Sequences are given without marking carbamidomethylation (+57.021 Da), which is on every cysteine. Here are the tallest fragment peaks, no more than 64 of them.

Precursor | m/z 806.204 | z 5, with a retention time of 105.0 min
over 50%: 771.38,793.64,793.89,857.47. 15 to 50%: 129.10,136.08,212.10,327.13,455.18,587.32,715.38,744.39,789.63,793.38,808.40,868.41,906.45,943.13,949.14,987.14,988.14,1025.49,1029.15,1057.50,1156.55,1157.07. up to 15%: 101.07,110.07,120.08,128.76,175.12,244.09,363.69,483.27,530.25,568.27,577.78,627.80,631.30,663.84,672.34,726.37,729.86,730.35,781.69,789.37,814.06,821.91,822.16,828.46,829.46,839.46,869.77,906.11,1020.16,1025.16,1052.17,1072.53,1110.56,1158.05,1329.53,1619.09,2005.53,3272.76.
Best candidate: ASDKQTLLPNDQLYQPLKDREDDQYSHLQGNQLR
Confidence: 99%
Modified residues: none; Share of listed intensity explained: 51%; Bonds covered: 18 of 33; Source protein: T-cell surface glycoprotein CD3 gamma chain (CD3G, P09693); Protein positions: 147-180
Assigned peaks: 101.07 immonium Q, 110.07 immonium H, 136.08 immonium Y, 175.12 y1+, 212.10 int. PN, 244.09 int. DQ, 327.13 int. PND, 363.69 b7-H2O++, 483.27 y8++, 530.25 b5+, 568.27 y14+++, 587.32 y5+, 631.30 b6+, 663.84 y11-NH3++, 672.34 y11++, 715.38 y6+, 726.37 b7-H2O+, 729.86 y12++, 744.39 b7+, 771.38 y19+++, 814.06 y20+++, 828.46 y7+, 839.46 b8-H2O+, 857.47 b8+, 868.41 y21+++, 906.11 y22+++, 906.45 y22+++ isotope, 987.14 y24+++, 1025.16 y25+++, 1025.49 y25+++ isotope, 1057.50 y26+++

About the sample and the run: Taxonomy: Homo sapiens. Sample details: material: peripheral blood mononuclear cells; treatment: inflammatory stimulation plus dexamethasone; extract: cytoplasmic proteins. Proteins were subjected to digestion with trypsin. The peptide ions were fragmented by HCD.